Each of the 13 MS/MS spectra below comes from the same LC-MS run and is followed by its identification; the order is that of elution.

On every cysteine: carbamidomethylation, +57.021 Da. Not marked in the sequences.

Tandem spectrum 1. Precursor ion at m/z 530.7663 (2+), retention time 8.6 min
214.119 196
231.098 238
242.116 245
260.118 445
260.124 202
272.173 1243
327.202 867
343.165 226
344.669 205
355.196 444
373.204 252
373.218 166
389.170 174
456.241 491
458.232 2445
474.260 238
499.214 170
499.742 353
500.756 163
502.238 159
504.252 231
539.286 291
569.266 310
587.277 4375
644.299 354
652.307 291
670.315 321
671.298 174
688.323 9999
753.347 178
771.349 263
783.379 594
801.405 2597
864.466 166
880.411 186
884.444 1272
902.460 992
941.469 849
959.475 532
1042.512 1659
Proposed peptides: {"TGTLTEGEPR": "almost certain, 99%"}
Peak identities: 231.098: int TE; 242.116: b3-H2O; 260.124: b3; 272.173: y2; 344.669: y6(2+); 355.196: b4-H2O; 373.204: b4; 456.241: b5-H2O; 458.232: y4; 474.260: b5; 569.266: y5-H2O; 587.277: y5; 670.315: y6-H2O; 671.298: y6-NH3; 688.323: y6; 771.349: b8-H2O; 801.405: y7; 884.444: y8-H2O; 902.460: y8; 941.469: y9-H2O; 959.475: y9

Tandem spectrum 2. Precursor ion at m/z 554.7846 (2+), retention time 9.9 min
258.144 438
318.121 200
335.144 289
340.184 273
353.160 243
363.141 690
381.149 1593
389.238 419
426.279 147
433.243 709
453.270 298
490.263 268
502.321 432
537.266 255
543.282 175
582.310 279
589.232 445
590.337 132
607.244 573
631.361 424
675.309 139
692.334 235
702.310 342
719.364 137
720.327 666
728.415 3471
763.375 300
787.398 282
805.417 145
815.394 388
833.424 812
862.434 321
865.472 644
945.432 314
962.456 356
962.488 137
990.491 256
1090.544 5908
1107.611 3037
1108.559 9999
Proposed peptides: {"ENHPELLEK": "almost certain, 99%"}
Peak identities: 258.144: y2-H2O; 340.184: int PEL; 363.141: b3-H2O; 381.149: b3; 389.238: y3; 433.243: y7(2+); 453.270: int PELL; 490.263: y8(2+); 502.321: y4; 582.310: int PELLE; 589.232: b5-H2O; 607.244: b5; 631.361: y5; 692.334: a6; 702.310: b6-H2O; 720.327: b6; 728.415: y6; 815.394: b7-H2O; 865.472: y7; 945.432: b8-NH3; 962.456: b8; 962.488: y8-NH3; 1108.559: precursor

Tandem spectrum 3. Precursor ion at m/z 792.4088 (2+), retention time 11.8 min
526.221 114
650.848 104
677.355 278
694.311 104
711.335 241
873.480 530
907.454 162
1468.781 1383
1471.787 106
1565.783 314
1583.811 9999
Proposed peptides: {"DPANQGKPVPEYIR": "highly likely, 90%"}
Peak identities: 526.221: b5; 650.848: y11(2+); 677.355: y5; 694.311: b7-NH3; 711.335: b7; 873.480: y7; 907.454: b9; 1468.781: y13; 1583.811: precursor

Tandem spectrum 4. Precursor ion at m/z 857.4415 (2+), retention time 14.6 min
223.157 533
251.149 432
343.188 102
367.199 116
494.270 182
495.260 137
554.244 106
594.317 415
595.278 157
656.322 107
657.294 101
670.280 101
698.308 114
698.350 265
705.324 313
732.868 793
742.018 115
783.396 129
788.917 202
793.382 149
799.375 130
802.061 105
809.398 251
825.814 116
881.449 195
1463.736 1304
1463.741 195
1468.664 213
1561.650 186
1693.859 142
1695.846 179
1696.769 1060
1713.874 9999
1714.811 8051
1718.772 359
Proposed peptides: {"HIPQDTTLVDVQYGK": "highly likely, 90%"}
Peak identities: 223.157: a2; 251.149: b2; 367.199: y3; 494.270: b9-H2O(2+); 495.260: y4; 594.317: y5; 788.917: y14(2+); 793.382: b7; 1463.736: y13; 1713.874: precursor

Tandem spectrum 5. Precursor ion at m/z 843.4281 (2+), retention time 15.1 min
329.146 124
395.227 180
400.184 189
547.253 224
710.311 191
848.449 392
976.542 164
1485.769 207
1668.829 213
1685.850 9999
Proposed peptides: {"AEQAFYKPGEAVTFK": "highly likely, 90%"}
Peak identities: 329.146: b3; 395.227: y3; 400.184: b4; 547.253: b5; 710.311: b6; 848.449: y8; 976.542: y9; 1485.769: y13; 1685.850: precursor

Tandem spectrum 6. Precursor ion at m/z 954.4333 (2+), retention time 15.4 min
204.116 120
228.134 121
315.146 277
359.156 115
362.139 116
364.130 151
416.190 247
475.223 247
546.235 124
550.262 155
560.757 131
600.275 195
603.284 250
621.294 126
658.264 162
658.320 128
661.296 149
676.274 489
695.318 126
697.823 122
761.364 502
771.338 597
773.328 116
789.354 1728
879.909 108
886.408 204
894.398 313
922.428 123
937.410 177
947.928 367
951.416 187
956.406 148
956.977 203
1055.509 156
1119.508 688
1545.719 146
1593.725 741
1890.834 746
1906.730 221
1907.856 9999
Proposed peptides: {"WQTEMLPAGGTDAGAM(ox)QK": "almost certain, 99%"}
Peak identities: 315.146: b2; 359.156: int QTE; 362.139: int TEM; 416.190: b3; 475.223: int TEML; 550.262: y5; 621.294: y6; 658.264: b5-H2O; 676.274: b5; 761.364: a6; 771.338: b6-H2O; 789.354: b6; 886.408: b7; 894.398: y9; 922.428: precursor-CH4SO(2+); 951.416: y10; 1055.509: y12-CH4SO; 1119.508: y12; 1593.725: y16; 1907.856: precursor

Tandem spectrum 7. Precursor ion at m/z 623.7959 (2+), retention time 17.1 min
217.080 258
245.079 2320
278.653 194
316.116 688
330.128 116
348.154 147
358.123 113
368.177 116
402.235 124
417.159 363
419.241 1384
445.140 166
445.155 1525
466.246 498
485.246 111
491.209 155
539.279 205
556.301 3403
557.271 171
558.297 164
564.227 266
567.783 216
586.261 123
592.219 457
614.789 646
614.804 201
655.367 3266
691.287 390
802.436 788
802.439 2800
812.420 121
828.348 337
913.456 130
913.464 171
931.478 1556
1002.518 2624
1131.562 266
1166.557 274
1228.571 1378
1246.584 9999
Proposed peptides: {"DEAEFVHMLR": "almost certain, 99%"}
Peak identities: 217.080: a2; 245.079: b2; 316.116: b3; 330.128: int EAE; 348.154: int AEF; 368.177: int VHM; 417.159: a4; 419.241: y3; 445.155: b4; 466.246: y7(2+); 539.279: y4-NH3; 556.301: y4; 557.271: y9-H2O(2+); 564.227: a5; 592.219: b5; 614.789: precursor-H2O(2+); 655.367: y5; 691.287: b6; 802.439: y6; 828.348: b7; 913.464: y7-H2O; 931.478: y7; 1002.518: y8; 1131.562: y9; 1246.584: precursor

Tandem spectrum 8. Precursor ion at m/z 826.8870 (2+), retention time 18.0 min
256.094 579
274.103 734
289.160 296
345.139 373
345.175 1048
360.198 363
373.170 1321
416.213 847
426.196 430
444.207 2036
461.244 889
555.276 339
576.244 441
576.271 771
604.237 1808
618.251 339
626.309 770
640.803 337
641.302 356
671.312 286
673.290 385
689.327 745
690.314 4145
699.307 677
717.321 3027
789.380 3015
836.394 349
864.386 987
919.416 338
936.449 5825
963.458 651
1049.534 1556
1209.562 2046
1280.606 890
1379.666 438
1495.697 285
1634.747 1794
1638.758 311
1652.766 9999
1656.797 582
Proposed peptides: {"GTDVACIFVNDTANR": "almost certain, 99%"}
Peak identities: 256.094: b3-H2O; 274.103: b3; 289.160: y2; 345.175: a4; 360.198: y3; 373.170: b4; 416.213: a5; 426.196: b5-H2O; 444.207: b5; 461.244: y4; 576.244: a6; 576.271: y5; 604.237: b6; 640.803: y11(2+); 641.302: y11(2+) 13C; 673.290: y6-NH3; 689.327: a7; 690.314: y6; 699.307: b7-H2O; 717.321: b7; 789.380: y7; 836.394: a8; 864.386: b8; 919.416: y8-NH3; 936.449: y8; 963.458: b9; 1049.534: y9; 1209.562: y10; 1280.606: y11; 1379.666: y12; 1652.766: precursor

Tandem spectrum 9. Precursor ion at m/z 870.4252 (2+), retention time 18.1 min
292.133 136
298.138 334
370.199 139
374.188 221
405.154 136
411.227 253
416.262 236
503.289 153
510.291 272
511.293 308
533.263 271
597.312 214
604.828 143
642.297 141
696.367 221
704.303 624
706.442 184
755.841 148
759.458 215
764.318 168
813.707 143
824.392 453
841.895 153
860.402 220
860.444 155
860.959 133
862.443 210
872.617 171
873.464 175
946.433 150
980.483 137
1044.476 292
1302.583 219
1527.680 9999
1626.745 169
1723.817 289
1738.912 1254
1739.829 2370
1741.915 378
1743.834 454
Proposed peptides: {"LVPEAWGYGYATEGAR": "highly likely, 90%"}
Peak identities: 298.138: int PEA; 510.291: b5; 533.263: y5; 642.297: y12-H2O(2+); 696.367: b6; 704.303: int PEAWGY; 755.841: y14-NH3(2+); 824.392: y8; 1044.476: y10; 1527.680: y14; 1626.745: y15; 1739.829: precursor

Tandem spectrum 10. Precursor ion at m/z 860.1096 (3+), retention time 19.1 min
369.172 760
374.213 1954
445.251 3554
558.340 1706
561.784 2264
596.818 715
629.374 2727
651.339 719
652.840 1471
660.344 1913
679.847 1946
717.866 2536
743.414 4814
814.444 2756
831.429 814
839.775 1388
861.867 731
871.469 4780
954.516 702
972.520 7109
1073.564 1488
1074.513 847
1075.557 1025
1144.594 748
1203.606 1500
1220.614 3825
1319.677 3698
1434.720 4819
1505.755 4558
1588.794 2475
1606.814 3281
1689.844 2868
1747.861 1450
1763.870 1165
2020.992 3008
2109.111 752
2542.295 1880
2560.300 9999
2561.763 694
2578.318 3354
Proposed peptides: {"QDASAPHSTLLVVDATTGANALAQAR": "highly likely, 90%"}
Peak identities: 374.213: y3; 445.251: y4; 558.340: y5; 629.374: y6; 651.339: b13-H2O(2+); 660.344: b13(2+); 679.847: y14(2+); 717.866: b14(2+); 743.414: y7; 814.444: y8; 871.469: y9; 954.516: y10-H2O; 972.520: y10; 1073.564: y11; 1144.594: y12; 1203.606: b12-NH3; 1220.614: b12; 1319.677: b13; 1434.720: b14; 1505.755: b15; 1588.794: b16-H2O; 1606.814: b16; 1689.844: b17-H2O; 1747.861: b18-NH3; 2020.992: b21; 2578.318: precursor

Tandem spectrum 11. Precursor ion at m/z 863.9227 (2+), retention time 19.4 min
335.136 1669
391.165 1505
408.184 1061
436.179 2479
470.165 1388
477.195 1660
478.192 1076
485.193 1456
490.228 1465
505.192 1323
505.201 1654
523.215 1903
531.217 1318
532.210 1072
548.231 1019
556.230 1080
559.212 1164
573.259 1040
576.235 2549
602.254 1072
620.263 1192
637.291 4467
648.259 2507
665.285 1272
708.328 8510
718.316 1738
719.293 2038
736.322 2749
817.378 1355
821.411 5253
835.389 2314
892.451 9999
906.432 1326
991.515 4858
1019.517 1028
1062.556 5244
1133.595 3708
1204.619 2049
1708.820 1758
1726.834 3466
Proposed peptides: {"YGNTSAAAVAIAFDEAR": "almost certain, 99%"}
Peak identities: 335.136: b3; 408.184: a4; 436.179: b4; 490.228: y4; 505.201: b5-H2O; 523.215: b5; 576.235: b6-H2O; 620.263: y5-NH3; 637.291: y5; 648.259: b7-NH3; 665.285: b7; 708.328: y6; 718.316: b8-H2O; 719.293: b8-NH3; 736.322: b8; 817.378: b9-H2O; 821.411: y7; 835.389: b9; 892.451: y8; 906.432: b10; 991.515: y9; 1019.517: b11; 1062.556: y10; 1133.595: y11; 1204.619: y12; 1726.834: precursor

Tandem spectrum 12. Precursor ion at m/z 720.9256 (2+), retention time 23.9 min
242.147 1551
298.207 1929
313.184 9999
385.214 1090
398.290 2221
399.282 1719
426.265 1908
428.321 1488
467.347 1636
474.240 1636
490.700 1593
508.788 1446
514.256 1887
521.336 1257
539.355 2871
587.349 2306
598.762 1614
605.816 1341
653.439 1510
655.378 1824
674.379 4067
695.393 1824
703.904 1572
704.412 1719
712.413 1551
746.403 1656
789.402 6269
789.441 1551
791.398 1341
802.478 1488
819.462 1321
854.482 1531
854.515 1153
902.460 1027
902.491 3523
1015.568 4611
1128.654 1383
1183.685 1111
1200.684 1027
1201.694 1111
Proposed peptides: {"LQALLLDSLGIER": "almost certain, 99%"}
Peak identities: 242.147: b2; 298.207: int ALL; 313.184: b3; 426.265: b4; 521.336: b5-H2O; 539.355: b5; 587.349: y5; 655.378: y12-H2O(2+); 674.379: y6; 712.413: precursor-NH3(2+); 789.402: y7; 854.482: b8; 902.491: y8; 1015.568: y9; 1128.654: y10

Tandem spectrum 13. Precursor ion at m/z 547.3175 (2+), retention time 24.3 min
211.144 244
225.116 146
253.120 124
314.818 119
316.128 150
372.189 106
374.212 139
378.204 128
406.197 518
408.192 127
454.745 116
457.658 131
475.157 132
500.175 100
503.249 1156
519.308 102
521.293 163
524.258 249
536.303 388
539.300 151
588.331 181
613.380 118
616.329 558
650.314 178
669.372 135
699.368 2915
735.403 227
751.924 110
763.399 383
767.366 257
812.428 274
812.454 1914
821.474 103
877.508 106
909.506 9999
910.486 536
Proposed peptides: {"AIPLYELFK": "almost certain, 99%"}
Peak identities: 211.144: int IP; 406.197: int LYE; 503.249: int PLYE; 536.303: y4; 669.372: b6-H2O; 699.368: y5; 763.399: int PLYELF; 812.454: y6; 909.506: y7

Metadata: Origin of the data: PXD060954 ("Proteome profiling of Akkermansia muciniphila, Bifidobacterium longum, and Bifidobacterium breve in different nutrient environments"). The sample was sourced from Akkermansia muciniphila ATCC BAA-835. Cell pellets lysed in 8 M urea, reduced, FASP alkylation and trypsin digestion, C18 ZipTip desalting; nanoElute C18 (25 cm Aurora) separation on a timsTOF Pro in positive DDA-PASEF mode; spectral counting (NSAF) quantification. Experimental condition: strain: ATCC BAA-835; treatment: monoculture; medium: BHI base medium; material: cell pellet; time: 24 h. The proteins had been digested by trypsin. Instrument | timsTOF Pro.